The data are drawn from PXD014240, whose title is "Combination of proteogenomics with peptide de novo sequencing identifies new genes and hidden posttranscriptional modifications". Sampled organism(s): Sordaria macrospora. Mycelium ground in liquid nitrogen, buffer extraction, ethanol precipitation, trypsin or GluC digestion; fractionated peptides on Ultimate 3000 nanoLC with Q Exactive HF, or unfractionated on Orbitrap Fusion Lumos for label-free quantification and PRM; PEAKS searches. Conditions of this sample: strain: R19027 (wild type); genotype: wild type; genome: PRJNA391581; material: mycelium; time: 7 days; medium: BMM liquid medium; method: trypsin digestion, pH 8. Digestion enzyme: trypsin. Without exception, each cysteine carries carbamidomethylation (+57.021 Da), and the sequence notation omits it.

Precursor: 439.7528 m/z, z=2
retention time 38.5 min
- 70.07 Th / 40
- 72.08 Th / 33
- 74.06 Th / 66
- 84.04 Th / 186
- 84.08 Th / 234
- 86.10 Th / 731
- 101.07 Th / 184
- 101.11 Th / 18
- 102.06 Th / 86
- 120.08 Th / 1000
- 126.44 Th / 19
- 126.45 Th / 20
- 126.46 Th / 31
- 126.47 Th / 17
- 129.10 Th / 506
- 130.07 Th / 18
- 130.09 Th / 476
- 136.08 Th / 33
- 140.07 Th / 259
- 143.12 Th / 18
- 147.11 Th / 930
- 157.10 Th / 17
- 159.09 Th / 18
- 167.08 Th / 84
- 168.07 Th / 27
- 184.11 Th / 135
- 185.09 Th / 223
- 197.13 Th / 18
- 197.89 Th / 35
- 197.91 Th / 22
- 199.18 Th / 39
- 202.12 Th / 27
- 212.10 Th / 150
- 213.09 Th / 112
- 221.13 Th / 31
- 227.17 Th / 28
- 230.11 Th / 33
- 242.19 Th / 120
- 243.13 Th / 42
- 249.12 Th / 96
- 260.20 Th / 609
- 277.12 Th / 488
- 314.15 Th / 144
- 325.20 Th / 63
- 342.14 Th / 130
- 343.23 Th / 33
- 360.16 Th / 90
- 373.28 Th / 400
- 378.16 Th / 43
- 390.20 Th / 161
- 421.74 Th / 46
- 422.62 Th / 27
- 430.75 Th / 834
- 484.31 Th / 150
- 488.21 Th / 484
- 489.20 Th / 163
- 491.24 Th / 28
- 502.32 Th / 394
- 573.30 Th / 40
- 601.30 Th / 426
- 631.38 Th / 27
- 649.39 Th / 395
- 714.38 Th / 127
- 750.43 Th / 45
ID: QTFEILK
Match confidence: high
Modified residues: none | Chemical formula: C41H67N9O12 | Explained intensity: 87% | Backbone bonds with an ion: 6 of 6 | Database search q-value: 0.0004 | Protein: Importin N-terminal domain-containing protein (SMACR_05388, A0A8S8ZIZ8) | Position in protein: 413-419 | Observed mass: 877.491 Da
Identified fragments: {"120.08": "imm. F", "147.11": "y1+", "430.75": "p-H2O++", "86.10": "imm. L/I", "260.20": "y2+", "129.10": "y1-H2O+", "277.12": "internal FE", "488.21": "b4-H2O+", "130.09": "y1-NH3+", "601.30": "b5-H2O+", "373.28": "y3+", "649.39": "y5+", "502.32": "y4+", "84.08": "imm. K-NH3", "84.04": "imm. E-H2O", "101.07": "a1+", "489.20": "b4-NH3+", "390.20": "internal FEI", "212.10": "b2-H2O+", "484.31": "y4-H2O+", "714.38": "b6-H2O+", "242.19": "y2-H2O+", "213.09": "b2-NH3+", "249.12": "internal TF", "360.16": "b3-NH3+", "102.06": "imm. E", "74.06": "imm. T", "325.20": "y5++", "750.43": "y6+", "378.16": "internal TFE", "243.13": "internal EI", "199.18": "internal IL-CO", "230.11": "b2+", "221.13": "internal TF-CO", "227.17": "internal IL", "202.12": "a2+", "631.38": "y5-H2O+", "101.11": "imm. K"}